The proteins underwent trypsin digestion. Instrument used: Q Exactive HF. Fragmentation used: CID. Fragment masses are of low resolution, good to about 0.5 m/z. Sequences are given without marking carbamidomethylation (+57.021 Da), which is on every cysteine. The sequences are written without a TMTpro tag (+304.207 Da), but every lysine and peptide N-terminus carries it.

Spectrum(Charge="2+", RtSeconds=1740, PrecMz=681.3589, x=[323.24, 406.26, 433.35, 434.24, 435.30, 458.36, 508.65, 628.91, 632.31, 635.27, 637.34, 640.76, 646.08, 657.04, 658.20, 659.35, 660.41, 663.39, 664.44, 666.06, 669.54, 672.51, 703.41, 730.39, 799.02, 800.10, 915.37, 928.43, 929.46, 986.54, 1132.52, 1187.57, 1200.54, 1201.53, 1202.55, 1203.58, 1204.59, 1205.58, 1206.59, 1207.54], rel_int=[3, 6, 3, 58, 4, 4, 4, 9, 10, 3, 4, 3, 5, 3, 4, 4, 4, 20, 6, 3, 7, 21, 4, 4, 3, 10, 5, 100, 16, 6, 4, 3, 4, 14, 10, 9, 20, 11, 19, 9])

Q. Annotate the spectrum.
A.
y8	632.31
y9	703.41
y12	928.43
b1	434.24
b4	659.35
b5	730.39
b8	915.37
b9	986.54
b12	1187.57
a1	406.26
precursor-H2O(2+)	672.51
b1+i	435.30
y12+i	929.46

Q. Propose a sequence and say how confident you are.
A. EPGAAGGAAGGSR (prob. 0.99)

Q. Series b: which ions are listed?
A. b1, b4, b5, b8, b9 and b12.

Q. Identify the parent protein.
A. Protein spire homolog 1 (SPIRE1, Q08AE8), residues 25 to 37.